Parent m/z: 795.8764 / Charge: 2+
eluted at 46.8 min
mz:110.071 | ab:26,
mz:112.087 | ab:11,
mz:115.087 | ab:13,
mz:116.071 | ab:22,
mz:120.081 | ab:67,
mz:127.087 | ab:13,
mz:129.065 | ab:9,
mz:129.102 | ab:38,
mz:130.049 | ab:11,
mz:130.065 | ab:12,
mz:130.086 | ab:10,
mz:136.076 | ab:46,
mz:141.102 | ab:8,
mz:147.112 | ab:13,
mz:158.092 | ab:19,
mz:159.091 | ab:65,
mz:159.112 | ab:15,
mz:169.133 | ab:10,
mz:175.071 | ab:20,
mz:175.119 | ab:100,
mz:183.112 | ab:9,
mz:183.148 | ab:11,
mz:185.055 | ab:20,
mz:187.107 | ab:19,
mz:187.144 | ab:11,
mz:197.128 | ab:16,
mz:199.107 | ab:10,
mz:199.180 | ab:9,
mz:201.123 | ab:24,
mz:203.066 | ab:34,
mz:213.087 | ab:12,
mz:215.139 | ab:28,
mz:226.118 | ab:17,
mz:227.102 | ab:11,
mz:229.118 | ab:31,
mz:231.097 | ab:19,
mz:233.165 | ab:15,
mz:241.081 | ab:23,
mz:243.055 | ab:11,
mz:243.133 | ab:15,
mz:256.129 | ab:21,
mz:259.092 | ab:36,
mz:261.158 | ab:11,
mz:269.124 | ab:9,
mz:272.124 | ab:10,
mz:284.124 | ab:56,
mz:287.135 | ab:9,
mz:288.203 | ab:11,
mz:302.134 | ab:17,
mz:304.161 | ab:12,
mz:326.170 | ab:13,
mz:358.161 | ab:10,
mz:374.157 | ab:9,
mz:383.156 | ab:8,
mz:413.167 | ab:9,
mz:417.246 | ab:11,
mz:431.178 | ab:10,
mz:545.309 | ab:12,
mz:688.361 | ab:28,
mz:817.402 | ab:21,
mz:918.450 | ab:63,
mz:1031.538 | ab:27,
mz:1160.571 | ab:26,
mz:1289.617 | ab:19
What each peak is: 175.12 [y1 +R], 304.16 [y2 +E], 417.25 [y3 +L], 545.31 [y4 +Q], 688.36 [y5 +E(+14.02)], 817.40 [y6 +E], 918.45 [y7 +T], 1031.54 [y8 +I], 1160.57 [y9 +E], 1289.62 [y10 +E], 203.07 [b2 +DS], 302.13 [b3 +V], 431.18 [b4 +E], 158.09 [y1-NH3], 287.14 [y2-NH3], 185.06 [b2-H2O], 284.12 [b3-H2O], 413.17 [b4-H2O], 175.07 [a2], 358.16 [int(VEE)], 374.16 [int(TEE(+14.02))], 112.09 [Imm-R-NH3]
Proposed peptides:
  DSVEEITEE(+14.02)QLER	90%
Modified residues: methylation on E9 | Chemical formula: C65H107N17O29 | Precursor error: -2.4 ppm | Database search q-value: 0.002 | Observed mass: 1589.738 Da | Residues whose order the peaks leave open: D1-S2

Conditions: The peptides come from proteins digested with trypsin. Fragmentation was done with HCD.